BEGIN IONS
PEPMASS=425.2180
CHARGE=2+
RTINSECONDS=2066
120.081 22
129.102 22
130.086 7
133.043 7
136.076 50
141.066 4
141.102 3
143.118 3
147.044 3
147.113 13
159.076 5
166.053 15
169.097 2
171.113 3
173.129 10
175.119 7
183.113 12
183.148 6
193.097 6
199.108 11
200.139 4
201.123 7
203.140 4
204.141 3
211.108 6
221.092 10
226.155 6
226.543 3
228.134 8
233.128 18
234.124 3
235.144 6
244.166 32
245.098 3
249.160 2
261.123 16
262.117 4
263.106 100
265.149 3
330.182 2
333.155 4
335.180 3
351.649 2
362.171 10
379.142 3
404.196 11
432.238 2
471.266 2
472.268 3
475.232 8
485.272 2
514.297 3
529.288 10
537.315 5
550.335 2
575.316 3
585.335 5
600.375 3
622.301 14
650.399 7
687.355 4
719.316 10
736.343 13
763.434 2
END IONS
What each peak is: 147.113 = y1 +K; 244.166 = y2 +P; 404.196 = y3 +C(cam); 475.232 = y4 +A; 622.301 = y5 +F; 736.343 = y6 +N; 228.134 = b2 +LN; 129.102 = y1-H2O; 130.086 = y1-NH3; 226.155 = y2-H2O; 719.316 = y6-NH3; 211.108 = b2-NH3; 200.139 = a2; 333.155 = int NFA; 379.142 = int FAC(cam); 120.081 = Imm-F; 133.043 = Imm-C(cam)
Proposed sequence: LNFAC(cam)PK (near certain, 99%)
Modified residues: carbamidomethylation on C5 | Chemical formula: C38H60N10O10S | Mass error: -0.0 ppm | Matched intensity: 33% | Cleavages seen: 6 of 6 | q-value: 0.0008 | Organism: Fervidobacterium pennivorans | Observed mass: 848.421 Da | Order not shown by the fragments: none

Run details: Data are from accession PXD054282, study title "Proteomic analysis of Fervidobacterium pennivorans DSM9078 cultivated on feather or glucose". Taxon: Fervidobacterium pennivorans DSM 9078. Sample details: strain: DSM 9078; genome: CP003260. Digestion was done with trypsin. Data acquired on Orbitrap Exploris 480.